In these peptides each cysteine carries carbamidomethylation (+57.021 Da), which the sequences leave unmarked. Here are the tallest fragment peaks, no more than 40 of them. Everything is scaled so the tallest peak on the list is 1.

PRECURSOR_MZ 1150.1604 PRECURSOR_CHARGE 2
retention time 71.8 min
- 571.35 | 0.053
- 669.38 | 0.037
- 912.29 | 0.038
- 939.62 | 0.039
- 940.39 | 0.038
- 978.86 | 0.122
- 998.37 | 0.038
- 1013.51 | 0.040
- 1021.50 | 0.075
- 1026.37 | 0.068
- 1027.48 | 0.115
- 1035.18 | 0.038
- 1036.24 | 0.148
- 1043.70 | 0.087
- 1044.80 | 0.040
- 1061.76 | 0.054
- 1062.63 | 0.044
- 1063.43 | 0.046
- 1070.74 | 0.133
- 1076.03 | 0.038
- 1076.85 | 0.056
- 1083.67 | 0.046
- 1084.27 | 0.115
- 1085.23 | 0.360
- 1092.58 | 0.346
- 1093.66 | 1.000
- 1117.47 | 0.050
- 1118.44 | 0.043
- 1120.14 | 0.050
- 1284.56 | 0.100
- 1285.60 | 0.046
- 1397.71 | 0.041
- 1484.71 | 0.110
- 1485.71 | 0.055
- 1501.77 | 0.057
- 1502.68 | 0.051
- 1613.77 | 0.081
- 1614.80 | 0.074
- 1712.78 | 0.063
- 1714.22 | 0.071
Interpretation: DVVKKVESLGSNSGATRARIVI
Assignment confidence: 90%
Lower-ranked matches: none in contention
Modifications: none
Calculated monoisotopic mass: 2298.3019 Da
Precursor mass error: +1.9 ppm
Bonds covered: 7 of 21
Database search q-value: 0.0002
Precursor neutral mass: 2298.306 Da
Peak labels:
571.35: y5+
1043.70: y10+
1501.77: y15+
1092.58: y21++
669.38: b6+
998.37: b9+
978.86: b19++
939.62: y9-NH3+
1284.56: y13-NH3+
1397.71: y14-NH3+
1484.71: y15-NH3+
1613.77: y16-NH3+
1712.78: y17-NH3+
1083.67: y21-H2O++
1027.48: a10+
1044.80: y10+ isotope
1285.60: y13-NH3+ isotope
1485.71: y15-NH3+ isotope
1502.68: y15+ isotope
1614.80: y16-NH3+ isotope

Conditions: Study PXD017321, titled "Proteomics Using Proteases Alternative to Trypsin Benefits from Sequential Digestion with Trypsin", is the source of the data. Sample organism: Schizosaccharomyces pombe OY26. Recorded for this sample: strain: oy26; material: whole cell lysate; extract: in-gel digest with AspN. Proteins were cut into peptides with Asp-N. MS/MS on LTQ Orbitrap Elite, fragmentation by CID. Fragment m/z values are accurate only to about 0.5.